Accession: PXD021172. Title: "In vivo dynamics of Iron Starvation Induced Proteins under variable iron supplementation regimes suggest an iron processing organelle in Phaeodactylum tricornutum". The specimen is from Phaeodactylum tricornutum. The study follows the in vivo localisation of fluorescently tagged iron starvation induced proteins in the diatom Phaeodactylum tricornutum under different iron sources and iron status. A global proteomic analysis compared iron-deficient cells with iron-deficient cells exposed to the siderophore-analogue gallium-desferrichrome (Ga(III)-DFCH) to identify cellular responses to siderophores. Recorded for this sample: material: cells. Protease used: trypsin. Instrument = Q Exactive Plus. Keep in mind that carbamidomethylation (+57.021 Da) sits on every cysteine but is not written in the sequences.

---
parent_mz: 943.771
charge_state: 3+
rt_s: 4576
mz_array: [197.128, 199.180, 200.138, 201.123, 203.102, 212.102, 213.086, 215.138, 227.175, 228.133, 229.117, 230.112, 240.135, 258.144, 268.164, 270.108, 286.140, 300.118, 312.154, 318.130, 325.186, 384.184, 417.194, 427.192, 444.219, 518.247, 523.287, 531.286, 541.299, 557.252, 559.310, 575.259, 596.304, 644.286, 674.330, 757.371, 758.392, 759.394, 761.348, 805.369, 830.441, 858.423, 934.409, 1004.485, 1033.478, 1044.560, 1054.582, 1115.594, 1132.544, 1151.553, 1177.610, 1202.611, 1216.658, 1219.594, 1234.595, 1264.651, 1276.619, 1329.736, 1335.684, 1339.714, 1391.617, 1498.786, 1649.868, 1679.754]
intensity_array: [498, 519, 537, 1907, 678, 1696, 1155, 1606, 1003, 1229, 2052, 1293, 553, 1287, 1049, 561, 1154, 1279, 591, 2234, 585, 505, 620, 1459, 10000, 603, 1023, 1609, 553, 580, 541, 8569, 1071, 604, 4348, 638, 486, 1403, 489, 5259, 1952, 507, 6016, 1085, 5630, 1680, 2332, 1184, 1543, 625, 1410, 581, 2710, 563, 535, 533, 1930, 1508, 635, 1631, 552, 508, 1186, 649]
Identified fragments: 197.128 = IT-H2O internal | 201.123 = VT internal | 203.102 = b2 | 212.102 = TQ-H2O internal | 215.138 = IT internal | 229.117 = VE internal | 230.112 = TQ internal | 240.135 = VTG-H2O internal | 258.144 = VTG internal | 270.108 = PGD internal | 300.118 = b3-H2O | 318.130 = b3 | 417.194 = b4 | 427.192 = y4-NH3 | 444.219 = y4 | 518.247 = b5 | 557.252 = b6-H2O | 575.259 = b6 | 644.286 = b7-H2O | 674.330 = y6 | 757.371 = b8-H2O | 805.369 = y7 | 858.423 = b9-H2O | 934.409 = y8 | 1004.485 = b10 | 1033.478 = y9 | 1132.544 = y10 | 1151.553 = b11 | 1219.594 = y11 | 1234.595 = b12-H2O | 1276.619 = y12 | 1391.617 = y13 | 1679.754 = b17-H2O
Peptide: TTDVTGSITQFTADDGSVVEMVMPGDR
P(correct): 99%
Other possibilities: n/a
Modified residues: none | Bond coverage: 16 of 26 | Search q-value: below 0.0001 | From protein: Elongation factor Tu, chloroplastic (tufA, A0T0K6) | Measured neutral mass: 2828.291 Da